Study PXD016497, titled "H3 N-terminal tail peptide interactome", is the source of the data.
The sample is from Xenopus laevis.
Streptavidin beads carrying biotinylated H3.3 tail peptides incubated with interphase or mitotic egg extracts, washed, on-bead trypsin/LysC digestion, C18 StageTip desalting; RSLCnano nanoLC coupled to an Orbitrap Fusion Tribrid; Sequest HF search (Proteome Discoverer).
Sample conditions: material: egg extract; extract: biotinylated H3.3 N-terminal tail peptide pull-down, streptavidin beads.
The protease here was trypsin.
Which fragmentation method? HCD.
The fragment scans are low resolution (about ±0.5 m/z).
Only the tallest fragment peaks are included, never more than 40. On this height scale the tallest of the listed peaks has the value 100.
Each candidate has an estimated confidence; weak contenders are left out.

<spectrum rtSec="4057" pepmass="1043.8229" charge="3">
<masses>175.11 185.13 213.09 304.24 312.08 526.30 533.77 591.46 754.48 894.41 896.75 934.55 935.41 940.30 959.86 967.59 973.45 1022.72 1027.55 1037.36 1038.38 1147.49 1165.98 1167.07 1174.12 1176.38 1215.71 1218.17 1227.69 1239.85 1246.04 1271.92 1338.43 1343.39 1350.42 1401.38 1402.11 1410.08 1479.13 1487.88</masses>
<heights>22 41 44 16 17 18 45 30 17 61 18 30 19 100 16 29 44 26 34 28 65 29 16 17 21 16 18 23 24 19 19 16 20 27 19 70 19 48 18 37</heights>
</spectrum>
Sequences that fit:
- VIVPNMEFRAADEEAFEDNSEEYIRR: probable
Mods: none
Molecular formula: C135H205N37O47S
Precursor neutral mass: 3128.447 Da
Residues whose order the peaks leave open: V1-I2, P4-E7, F8-R9, A10-E17, N19-E22, Y23-R25
Assignments: y(1) = 175.11, a(2) = 185.13, b(2) = 213.09, y(4) 2+ = 304.24, b(3) = 312.08, y(8) 2+ = 533.77, y(9) 2+ = 591.46, y(23) 3+ = 940.30, y(24) 3+ = 973.45, y(17) 2+ = 1022.72, y(19) 2+ = 1174.12, b(23) 2+ or b(12) = 1343.39, y(23) 2+ = 1410.08